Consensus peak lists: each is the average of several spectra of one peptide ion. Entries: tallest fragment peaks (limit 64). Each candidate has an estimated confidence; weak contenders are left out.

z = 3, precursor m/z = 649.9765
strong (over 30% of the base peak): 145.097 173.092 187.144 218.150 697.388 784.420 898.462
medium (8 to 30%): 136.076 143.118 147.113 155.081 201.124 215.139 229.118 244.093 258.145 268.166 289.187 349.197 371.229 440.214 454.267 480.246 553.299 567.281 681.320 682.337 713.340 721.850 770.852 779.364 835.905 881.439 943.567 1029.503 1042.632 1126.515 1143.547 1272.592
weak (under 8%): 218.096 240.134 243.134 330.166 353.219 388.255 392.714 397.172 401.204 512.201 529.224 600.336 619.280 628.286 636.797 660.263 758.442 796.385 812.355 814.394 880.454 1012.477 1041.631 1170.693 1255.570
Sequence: ATIDGLENMNSPEM(cam)VAAK
Assignment confidence: toss-up, 45%
Not ruled out: ATIDGLENM(cam)NSPEMVAAK (toss-up, 40%); ATIDGLENMNSPE(cam)MVAAK (long shot, 5%)
Same sequence; the site is what is uncertain.
Source protein: Small ribosomal subunit protein uS5 (rpsE, P0A7W1)
What each peak is for the first candidate: y3++ 145.10, y1+ 147.11, b2-H2O+ 155.08, b2+ 173.09, y2-NH3+ 201.12, y2+ 218.15, b3-H2O+ 268.17, y3+ 289.19, int TID 330.17, y4-NH3+ 371.23, y4+ 388.26, b4+ 401.20, b5-H2O+ 440.21, b6-H2O+ 553.30, b7-H2O+ 682.34, b8-H2O+ 796.39, b8+ 814.39

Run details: Organism: Escherichia coli. Ion dissociation was performed by HCD.